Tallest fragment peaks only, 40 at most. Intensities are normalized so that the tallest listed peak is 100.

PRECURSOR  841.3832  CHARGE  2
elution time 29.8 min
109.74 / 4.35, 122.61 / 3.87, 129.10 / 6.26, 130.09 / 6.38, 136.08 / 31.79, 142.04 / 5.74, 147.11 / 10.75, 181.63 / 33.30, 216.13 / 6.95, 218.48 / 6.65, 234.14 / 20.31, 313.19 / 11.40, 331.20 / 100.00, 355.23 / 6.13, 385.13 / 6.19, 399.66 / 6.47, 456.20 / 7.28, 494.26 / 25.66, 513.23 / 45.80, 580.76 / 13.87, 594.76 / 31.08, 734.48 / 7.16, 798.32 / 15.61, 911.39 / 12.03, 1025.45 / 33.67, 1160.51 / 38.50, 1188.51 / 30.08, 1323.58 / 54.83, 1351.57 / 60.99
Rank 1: MHRDEEINYYPSK
Confidence: 99%
Alternative assignments: none in contention
Error: -2.8 ppm; Cleavages seen: 7 of 12; Observed mass: 1680.752 Da
Explained peaks: y1-H2O = 129.10; y1-NH3 = 130.09; imm(Y) = 136.08; y1 = 147.11; y2-H2O = 216.13; y2 = 234.14; y3-H2O = 313.19; y3 = 331.20; b6++ = 399.66; b7++ = 456.20; y4 = 494.26; b8++ = 513.23; b9++ = 594.76; b6 = 798.32; b8 = 1025.45; a9 = 1160.51; b9 = 1188.51; a10 = 1323.58; b10 = 1351.57

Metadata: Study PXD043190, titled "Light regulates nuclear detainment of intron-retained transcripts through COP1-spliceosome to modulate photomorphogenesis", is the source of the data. This one is from Arabidopsis thaliana. The sample: genotype: DCS2 overexpression (YFP tag); treatment: immunoprecipitation bait DCS2 (YFP tag). Proteins were cut into peptides with trypsin. The fragmentation method was HCD, and the measurements were made on Orbitrap Fusion.